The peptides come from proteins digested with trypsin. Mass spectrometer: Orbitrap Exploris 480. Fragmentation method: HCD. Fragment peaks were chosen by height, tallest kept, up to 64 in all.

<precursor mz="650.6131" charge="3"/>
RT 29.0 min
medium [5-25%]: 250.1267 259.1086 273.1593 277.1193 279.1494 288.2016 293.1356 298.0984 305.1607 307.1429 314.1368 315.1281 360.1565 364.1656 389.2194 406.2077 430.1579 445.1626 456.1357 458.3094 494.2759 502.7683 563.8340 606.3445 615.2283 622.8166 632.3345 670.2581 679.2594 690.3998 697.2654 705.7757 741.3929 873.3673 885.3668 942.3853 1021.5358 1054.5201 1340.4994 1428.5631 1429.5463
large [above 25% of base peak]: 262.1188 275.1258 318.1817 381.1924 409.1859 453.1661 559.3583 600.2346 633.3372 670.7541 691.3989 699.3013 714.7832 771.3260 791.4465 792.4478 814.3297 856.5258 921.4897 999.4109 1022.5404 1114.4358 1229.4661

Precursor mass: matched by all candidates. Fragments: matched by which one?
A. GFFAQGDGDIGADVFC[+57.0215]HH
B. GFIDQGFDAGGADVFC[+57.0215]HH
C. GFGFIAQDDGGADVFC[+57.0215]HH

GFGFIAQDDGGADVFC[+57.0215]HH, listed as C.

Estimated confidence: very strong
Matched peaks:
m/z 262.1188: b3+
m/z 600.2346: y4+
m/z 714.7832: y13++
m/z 1229.4661: y11+
m/z 381.1924: a4+
m/z 670.7541: y12-NH3++
m/z 999.4109: y9+
m/z 814.3297: y6+
m/z 771.3260: y14++
m/z 699.3013: y5+
m/z 453.1661: y3+
m/z 1114.4358: y10+
m/z 318.1817: internal GFI
m/z 409.1859: b4+
m/z 275.1258: y2-H2O+
m/z 293.1356: y2+
m/z 942.3853: y8+
m/z 670.2581: y12-H2O++
m/z 885.3668: y7+
m/z 298.0984: internal C[+57.0215]H
m/z 679.2594: y12++
m/z 315.1281: internal AQD
m/z 873.3673: y16++
m/z 705.7757: y13-H2O++
m/z 1428.5631: y13+
m/z 430.1579: internal AQDD
m/z 1340.4994: y12-NH3+
m/z 389.2194: internal GFIA
m/z 445.1626: internal FC[+57.0215]H